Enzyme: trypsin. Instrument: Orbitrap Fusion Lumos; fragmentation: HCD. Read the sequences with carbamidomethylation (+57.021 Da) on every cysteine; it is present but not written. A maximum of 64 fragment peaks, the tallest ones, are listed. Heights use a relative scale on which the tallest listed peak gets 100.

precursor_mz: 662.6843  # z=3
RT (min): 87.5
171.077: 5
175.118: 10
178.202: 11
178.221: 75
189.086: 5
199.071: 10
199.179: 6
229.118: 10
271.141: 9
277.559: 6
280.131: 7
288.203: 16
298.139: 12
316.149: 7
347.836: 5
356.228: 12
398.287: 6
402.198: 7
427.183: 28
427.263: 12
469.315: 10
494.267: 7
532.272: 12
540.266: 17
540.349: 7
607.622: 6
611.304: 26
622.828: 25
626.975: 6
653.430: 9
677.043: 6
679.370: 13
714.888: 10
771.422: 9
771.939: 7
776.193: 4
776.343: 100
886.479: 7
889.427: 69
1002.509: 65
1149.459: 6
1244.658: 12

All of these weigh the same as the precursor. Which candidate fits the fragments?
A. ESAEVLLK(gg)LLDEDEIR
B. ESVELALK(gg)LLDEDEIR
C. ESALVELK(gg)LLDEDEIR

ESVELALK(gg)LLDEDEIR, labeled B.

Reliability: firm
Assigned peaks: 175.118 is y1+, 189.086 is a2+, 199.071 is b2-H2O+, 229.118 is internal VE, 288.203 is y2+, 298.139 is b3-H2O+, 316.149 is b3+, 356.228 is internal LK(gg), 427.183 is b4-H2O+, 427.263 is internal ALK(gg), 469.315 is internal LK(gg)L, 532.272 is y4+, 540.266 is b5-H2O+, 540.349 is internal LALK(gg), 611.304 is b6-H2O+, 622.828 is y9++, 679.370 is y10++, 714.888 is y11++, 771.422 is y12++, 776.343 is y6+, 889.427 is y7+, 1002.509 is y8+, 1244.658 is y9+